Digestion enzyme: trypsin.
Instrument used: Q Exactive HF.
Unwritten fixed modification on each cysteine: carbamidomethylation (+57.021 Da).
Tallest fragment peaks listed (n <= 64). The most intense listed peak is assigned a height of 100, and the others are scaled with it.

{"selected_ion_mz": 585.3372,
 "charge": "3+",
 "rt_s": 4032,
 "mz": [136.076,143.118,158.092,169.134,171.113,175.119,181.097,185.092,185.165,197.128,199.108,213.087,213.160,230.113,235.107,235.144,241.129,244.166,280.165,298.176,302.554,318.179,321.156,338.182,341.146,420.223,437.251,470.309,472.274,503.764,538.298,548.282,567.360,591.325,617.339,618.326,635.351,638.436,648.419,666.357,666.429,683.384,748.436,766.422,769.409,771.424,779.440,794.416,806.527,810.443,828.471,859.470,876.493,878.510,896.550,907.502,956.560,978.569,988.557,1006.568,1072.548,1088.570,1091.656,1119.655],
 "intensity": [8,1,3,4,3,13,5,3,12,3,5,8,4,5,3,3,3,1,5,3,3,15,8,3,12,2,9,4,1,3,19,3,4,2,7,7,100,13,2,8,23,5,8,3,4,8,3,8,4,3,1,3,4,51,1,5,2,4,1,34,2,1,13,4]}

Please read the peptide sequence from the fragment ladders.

Precursor m/z 585.3372 at 3+ works out to 1752.990 Da neutral mass.

y series | from C-terminus | start H2O + H+ (19.018):
y1 175.119: +156.101 = R
y2 338.182: +163.063 = Y
y3 437.251: +99.069 = V
y4 538.298: +101.047 = T
y5 635.351: +97.053 = P
y6 748.436: +113.085 = L/I
y7 876.493: +128.057 = Q
y9 1088.570: +212.077 = a gap that could be D + P
Step from the last y ion to MH+: 665.43 = a gap of unknown composition

b series, read from the N-terminus, beginning at a proton (1.007):
b2 213.160: +212.153 = a gap that could be L/I + V
b4 470.309: +257.149 = a gap that could be E + K, or R + T
b5 567.360: +97.051 = P
b6 666.429: +99.069 = V
b8 878.510: +212.081 = a gap that could be D + P
b9 1006.568: +128.058 = Q
b10 1119.655: +113.087 = L/I

So far the sequence reads [212.153 Da][257.149 Da]PV[212.081 Da]QLPTVYR, with masses in place of the unread parts. I and L are not distinguished.

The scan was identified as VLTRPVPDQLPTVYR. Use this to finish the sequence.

The gap of 212.153 is VL, calculated 212.152.
The gap of 257.149 is TR, calculated 257.149.
The gap of 212.081 is PD, calculated 212.080.
Its calculated mass is 1752.989 Da, and the precursor gives 1752.990.

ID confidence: high, 99%
Ion assignments:
635.351,y5
878.510,b8
1006.568,b9
666.429,b6
538.298,y4
318.179,y5²⁺
1091.656,a10
638.436,a6
175.119,y1
185.165,a2
341.146,internal PDQ
437.251,y3
771.424,y13²⁺
136.076,Imm-Y
748.436,y6
213.087,internal PD
321.156,y2-NH3
617.339,y5-H2O
618.326,y5-NH3
181.097,internal PT-H2O
280.165,internal PTV-H2O
199.108,internal PT
1119.655,b10
470.309,b4
169.134,internal PV-CO
213.160,b2
978.569,a9
567.360,b5
876.493,y7
338.182,y2
185.092,internal PD-CO
171.113,internal PT-CO
298.176,internal PTV
859.470,y7-NH3
158.092,y1-NH3
197.128,internal PV
420.223,y3-NH3
648.419,b6-H2O
1088.570,y9
988.557,b9-H2O